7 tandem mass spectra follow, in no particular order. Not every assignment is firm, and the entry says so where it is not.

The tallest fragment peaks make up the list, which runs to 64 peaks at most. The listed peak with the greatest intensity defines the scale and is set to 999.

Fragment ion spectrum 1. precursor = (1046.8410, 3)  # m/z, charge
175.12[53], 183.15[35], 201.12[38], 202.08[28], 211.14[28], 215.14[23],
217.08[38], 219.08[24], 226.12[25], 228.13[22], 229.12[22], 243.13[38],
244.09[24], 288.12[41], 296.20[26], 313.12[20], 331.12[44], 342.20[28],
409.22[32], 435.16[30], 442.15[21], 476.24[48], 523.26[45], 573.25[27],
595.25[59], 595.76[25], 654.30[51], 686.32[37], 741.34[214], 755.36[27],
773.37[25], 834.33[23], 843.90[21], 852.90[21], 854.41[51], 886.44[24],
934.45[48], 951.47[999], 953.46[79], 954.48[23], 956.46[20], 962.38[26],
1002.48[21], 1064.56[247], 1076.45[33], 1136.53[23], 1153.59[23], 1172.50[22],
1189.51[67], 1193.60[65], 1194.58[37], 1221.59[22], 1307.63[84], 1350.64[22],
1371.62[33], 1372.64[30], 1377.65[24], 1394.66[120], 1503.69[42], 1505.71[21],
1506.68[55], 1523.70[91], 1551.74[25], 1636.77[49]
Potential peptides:
#1 SEAM[+15.9949]N[+0.9840]GNLQNILSLLESNELPLSMNSFR | 80%
#2 SEAM[+15.9949]NGN[+0.9840]LQNILSLLESNELPLSMNSFR | 15%
Marked peaks under the best match: 175.12 (y1+); 183.15 (int(LP-CO)); 201.12 (int(LS)); 202.08 (int(SN)); 211.14 (int(LP)); 215.14 (int(LE-CO)); 217.08 (b2+); 219.08 (int(AM[+15.9949])); 228.13 (int(NL)); 243.13 (int(LE)); 244.09 (int(NE)); 288.12 (b3+); 313.12 (int(ESN-H2O)); 331.12 (int(ESN)); 409.22 (y3+); 435.16 (b4+); 476.24 (y8++); 523.26 (y4+); 654.30 (y5+); 741.34 (y6+); 834.33 (b8+); 854.41 (y7+); 934.45 (y8-NH3+); 951.47 (y8+); 962.38 (b9+); 1064.56 (y9+); 1076.45 (b10+); 1172.50 (b11-NH3+); 1189.51 (b11+); 1193.60 (y10+); 1307.63 (y11+); 1371.62 (b13-H2O+); 1377.65 (y12-NH3+); 1394.66 (y12+); 1505.71 (y13-H2O+); 1506.68 (y13-NH3+); 1523.70 (y13+); 1636.77 (y14+)

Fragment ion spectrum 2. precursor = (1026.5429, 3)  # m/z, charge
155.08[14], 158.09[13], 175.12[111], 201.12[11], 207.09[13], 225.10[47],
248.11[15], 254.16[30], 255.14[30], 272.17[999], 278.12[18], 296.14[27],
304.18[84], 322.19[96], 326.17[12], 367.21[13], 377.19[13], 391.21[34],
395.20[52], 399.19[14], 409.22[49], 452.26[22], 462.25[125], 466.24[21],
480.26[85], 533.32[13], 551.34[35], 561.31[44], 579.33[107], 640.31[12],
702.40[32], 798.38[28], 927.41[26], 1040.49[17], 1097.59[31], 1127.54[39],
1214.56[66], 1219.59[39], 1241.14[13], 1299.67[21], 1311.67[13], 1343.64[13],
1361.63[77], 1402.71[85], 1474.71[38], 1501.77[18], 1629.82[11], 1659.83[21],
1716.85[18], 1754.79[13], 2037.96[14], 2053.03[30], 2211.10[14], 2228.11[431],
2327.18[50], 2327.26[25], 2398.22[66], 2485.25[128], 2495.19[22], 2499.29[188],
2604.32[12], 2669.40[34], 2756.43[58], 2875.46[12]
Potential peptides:
#1 AIHSAVPSETVLRPLYMDVQATTPLDPR | 90%
Chemical formula: C136H221N37O42S | Theoretical neutral mass: 3076.6016 Da | Mass error: +1.7 ppm
Marked peaks: 158.09 (y1-NH3+); 175.12 (y1+); 201.12 (int(TV)); 207.09 (int(HS-H2O)); 225.10 (int(HS)); 254.16 (y2-H2O+); 255.14 (y2-NH3+); 272.17 (y2+); 278.12 (int(HSA-H2O)); 296.14 (int(HSA)); 304.18 (b3-H2O+); 322.19 (b3+); 326.17 (int(PLD)); 391.21 (b4-H2O+); 395.20 (int(HSAV)); 409.22 (b4+); 452.26 (a5+); 462.25 (b5-H2O+); 480.26 (b5+); 561.31 (b6-H2O+); 579.33 (b6+); 1097.59 (y10+); 1241.14 (b23++); 1299.67 (y23++); 1716.85 (y15+); 2499.29 (y22+); 2669.40 (y24+); 2756.43 (y25+); 2875.46 (y26-H2O+)

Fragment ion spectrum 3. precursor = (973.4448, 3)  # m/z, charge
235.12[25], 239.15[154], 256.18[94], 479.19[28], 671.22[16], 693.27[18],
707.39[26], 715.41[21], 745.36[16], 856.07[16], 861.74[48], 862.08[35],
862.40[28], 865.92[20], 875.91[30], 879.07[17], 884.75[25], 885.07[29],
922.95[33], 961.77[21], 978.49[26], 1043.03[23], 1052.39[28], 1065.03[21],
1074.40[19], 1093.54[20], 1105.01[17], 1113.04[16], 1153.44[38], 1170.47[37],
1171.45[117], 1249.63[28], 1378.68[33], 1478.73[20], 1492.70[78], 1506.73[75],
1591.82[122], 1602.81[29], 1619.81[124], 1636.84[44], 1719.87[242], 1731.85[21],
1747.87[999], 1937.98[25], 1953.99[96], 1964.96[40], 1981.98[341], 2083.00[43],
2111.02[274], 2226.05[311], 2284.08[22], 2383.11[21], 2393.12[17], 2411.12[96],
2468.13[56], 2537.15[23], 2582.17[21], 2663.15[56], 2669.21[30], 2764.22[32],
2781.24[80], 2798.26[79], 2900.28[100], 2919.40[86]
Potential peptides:
#1 VRPPQEEQEREQLQPHEN[+0.9840]GEGNSET | 65%
#2 VRPPQEEQEREQLQPHENGEGN[+0.9840]SET | 25%
Marked peaks under the best match: 235.12 (int(PH)); 239.15 (b2-NH3+); 256.18 (b2+); 479.19 (int(PHEN[+0.9840])); 693.27 (y7+); 707.39 (b6+); 745.36 (b12-NH3++); 865.92 (b14-NH3++); 1074.40 (y10+); 1105.01 (b18-NH3++); 1153.44 (y11-H2O+); 1171.45 (y11+); 1249.63 (b10+); 1478.73 (a12+); 1506.73 (b12+); 1591.82 (a13+); 1619.81 (b13+); 1719.87 (a14+); 1747.87 (b14+); 1953.99 (a16+); 1964.96 (b16-NH3+); 1981.98 (b16+); 2111.02 (b17+); 2226.05 (b18+); 2663.15 (y23+); 2781.24 (b24-H2O+)

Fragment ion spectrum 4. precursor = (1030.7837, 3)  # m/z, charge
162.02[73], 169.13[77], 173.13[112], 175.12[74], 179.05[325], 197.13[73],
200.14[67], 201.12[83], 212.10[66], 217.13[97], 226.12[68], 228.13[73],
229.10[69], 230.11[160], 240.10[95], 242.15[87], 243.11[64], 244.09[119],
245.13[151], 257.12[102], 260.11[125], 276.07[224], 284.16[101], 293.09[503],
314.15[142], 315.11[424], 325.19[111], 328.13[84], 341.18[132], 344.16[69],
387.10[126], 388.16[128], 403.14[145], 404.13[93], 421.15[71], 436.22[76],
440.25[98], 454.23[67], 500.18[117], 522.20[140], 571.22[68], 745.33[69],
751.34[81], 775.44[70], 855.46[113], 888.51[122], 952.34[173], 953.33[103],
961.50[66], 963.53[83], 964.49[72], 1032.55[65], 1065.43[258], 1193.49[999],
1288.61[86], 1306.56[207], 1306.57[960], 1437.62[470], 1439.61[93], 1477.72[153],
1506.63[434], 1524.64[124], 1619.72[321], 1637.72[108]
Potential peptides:
#1 C[+39.9949]LADGADEHLQLMSLC[+57.0215]ATVMQQLTQNC[+57.0215] | 70%
Marked peaks: 173.13 (int(SL-CO)); 179.05 (y1+); 201.12 (int(SL)); 212.10 (int(TQ-H2O)); 229.10 (a2+); 230.11 (int(TQ)); 242.15 (int(LQ)); 243.11 (int(QN)); 244.09 (int(ADG)); 245.13 (int(LM)); 257.12 (int(QQ)); 260.11 (int(MQ)); 276.07 (y2-NH3+); 293.09 (y2+); 328.13 (b3+); 344.16 (int(TQN)); 388.16 (int(MQQ)); 403.14 (y3-H2O+); 404.13 (y3-NH3+); 421.15 (y3+); 500.18 (b5+); 522.20 (y4+); 571.22 (b6+); 745.33 (y6-H2O+); 952.34 (b9+); 1065.43 (b10+); 1193.49 (b11+); 1306.57 (b12+); 1437.62 (b13+); 1506.63 (b14-H2O+); 1524.64 (b14+); 1619.72 (b15-H2O+); 1637.72 (b15+)

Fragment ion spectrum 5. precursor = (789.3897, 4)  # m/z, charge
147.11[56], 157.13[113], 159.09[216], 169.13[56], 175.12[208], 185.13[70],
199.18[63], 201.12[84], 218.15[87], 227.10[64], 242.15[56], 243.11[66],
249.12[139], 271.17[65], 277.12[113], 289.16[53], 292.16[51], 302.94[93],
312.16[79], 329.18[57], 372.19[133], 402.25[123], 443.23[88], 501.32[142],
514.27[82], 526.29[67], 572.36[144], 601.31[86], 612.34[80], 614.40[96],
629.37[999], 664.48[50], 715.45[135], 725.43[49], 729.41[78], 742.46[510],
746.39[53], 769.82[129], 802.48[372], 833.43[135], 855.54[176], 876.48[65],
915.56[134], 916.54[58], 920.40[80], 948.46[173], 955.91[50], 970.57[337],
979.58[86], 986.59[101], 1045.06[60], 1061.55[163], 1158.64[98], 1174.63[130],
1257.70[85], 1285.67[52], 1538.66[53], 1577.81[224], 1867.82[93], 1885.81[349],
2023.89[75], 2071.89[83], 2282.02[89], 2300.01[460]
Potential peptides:
#1 EFLAATEPEPAPAPAPEEWLDILGNGLLR and a calcium ion in place of two protons (+37.947 Da), position not fixed by the fragments | 40%
Marked peaks: 157.13 (int(LA-CO)); 159.09 (Imm-W); 175.12 (y1+); 185.13 (int(LA)); 227.10 (int(PE)); 249.12 (a2+); 271.17 (y2-NH3+); 277.12 (b2+); 372.19 (b3-H2O+); 443.23 (b4-H2O+); 572.36 (y5+); 612.34 (y6-NH3+); 629.37 (y6+); 725.43 (y7-NH3+); 742.46 (y7+); 855.54 (y8+); 970.57 (y9+); 1867.82 (b18-H2O+); 1885.81 (b18+); 2071.89 (b19+); 2282.02 (b21-H2O+); 2300.01 (b21+)

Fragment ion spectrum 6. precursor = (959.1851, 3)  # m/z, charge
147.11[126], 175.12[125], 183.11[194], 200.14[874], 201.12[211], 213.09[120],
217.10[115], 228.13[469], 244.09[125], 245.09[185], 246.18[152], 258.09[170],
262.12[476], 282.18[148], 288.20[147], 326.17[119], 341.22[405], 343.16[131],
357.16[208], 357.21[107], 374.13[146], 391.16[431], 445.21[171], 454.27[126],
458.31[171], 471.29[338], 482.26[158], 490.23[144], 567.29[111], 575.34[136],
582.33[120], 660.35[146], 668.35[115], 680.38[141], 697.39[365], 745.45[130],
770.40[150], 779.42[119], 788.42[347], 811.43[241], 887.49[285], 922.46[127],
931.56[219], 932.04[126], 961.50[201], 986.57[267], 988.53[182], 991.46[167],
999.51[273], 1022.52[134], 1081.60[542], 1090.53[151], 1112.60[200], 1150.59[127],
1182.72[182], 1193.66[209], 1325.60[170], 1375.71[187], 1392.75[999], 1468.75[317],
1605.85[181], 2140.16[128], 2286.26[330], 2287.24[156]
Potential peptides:
#1 FNEVVFN[+0.9840]YPTRPDIPVLQGLSLEVK | 50%
#2 FNEVVFNYPTRPDIPVLQGLSLEVK isolated at M+1 | 40%
Marked peaks under the best match: 147.11 (y1+); 245.09 (b2-NH3+); 246.18 (y2+); 262.12 (b2+); 326.17 (int(PDI)); 341.22 (int(VLQ)); 343.16 (int(NEV)); 357.21 (y3-H2O+); 374.13 (b3-NH3+); 391.16 (b3+); 490.23 (b4+); 567.29 (int(PTRPD)); 575.34 (y5+); 680.38 (int(PTRPDI)); 745.45 (y7+); 986.57 (y9+); 1182.72 (y11+); 1193.66 (y21++); 2140.16 (y19+); 2287.24 (y20+)

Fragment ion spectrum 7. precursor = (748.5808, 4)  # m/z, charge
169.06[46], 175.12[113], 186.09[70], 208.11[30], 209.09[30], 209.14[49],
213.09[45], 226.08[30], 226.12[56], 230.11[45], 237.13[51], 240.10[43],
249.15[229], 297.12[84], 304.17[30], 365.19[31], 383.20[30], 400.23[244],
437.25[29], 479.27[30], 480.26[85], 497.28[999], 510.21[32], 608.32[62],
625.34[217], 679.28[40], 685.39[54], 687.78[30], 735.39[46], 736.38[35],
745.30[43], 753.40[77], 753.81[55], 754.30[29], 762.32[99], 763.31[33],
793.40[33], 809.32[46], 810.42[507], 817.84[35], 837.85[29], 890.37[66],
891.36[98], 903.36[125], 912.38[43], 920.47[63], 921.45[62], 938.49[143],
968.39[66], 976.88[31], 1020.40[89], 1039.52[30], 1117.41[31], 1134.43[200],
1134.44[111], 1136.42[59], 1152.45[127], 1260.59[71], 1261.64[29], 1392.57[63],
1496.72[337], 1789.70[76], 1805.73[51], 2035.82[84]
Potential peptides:
#1 QPRED[-18.0106]GNEEDKENQGDETQGQQPPQR | 20%
#2 QPRE[-18.0106]DGNEEDKENQGDETQGQQPPQR | 10%
#3 QPREDGNE[-18.0106]EDKENQGDETQGQQPPQR | 10%
Marked peaks under the best match: 175.12 (y1+); 186.09 (int(QG)); 208.11 (b2-H2O+); 209.09 (b2-NH3+); 226.12 (b2+); 230.11 (int(TQ)); 249.15 (y4++); 365.19 (b3-NH3+); 383.20 (y3-NH3+); 400.23 (y3+); 479.27 (y4-H2O+); 480.26 (y4-NH3+); 497.28 (y4+); 510.21 (b9-H2O++); 608.32 (y5-NH3+); 625.34 (y5+); 736.38 (y6-NH3+); 753.40 (y6+); 753.81 (b13-NH3++); 762.32 (b13++); 793.40 (y7-NH3+); 810.42 (y7+); 817.84 (b14-NH3++); 890.37 (b8-H2O+); 891.36 (b8-NH3+); 903.36 (b16-H2O++); 912.38 (b16++); 921.45 (y8-NH3+); 938.49 (y8+); 968.39 (b17-NH3++); 976.88 (b17++); 1020.40 (b9-NH3+); 1039.52 (y9+); 1134.44 (b10-H2O+); 1152.45 (b10+); 1392.57 (b12-NH3+); 1805.73 (b16-H2O+); 2035.82 (b18-H2O+)

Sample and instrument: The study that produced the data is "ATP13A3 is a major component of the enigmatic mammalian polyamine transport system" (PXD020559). Source organism: Cricetulus griseus. The study asks why mutant Chinese hamster ovary cells (CHO-MG) take up less polyamine and resist the polyamine synthesis inhibitor MGBG. Label-free membrane proteomics compared four biological replicates each of wild-type CHO and CHO-MG cells, alongside genome sequencing and knockdown or complementation of ATP13A3. The protease here was trypsin. Recorded on Q Exactive HF. Charge deconvolution was applied to those fragments whose charge was readable.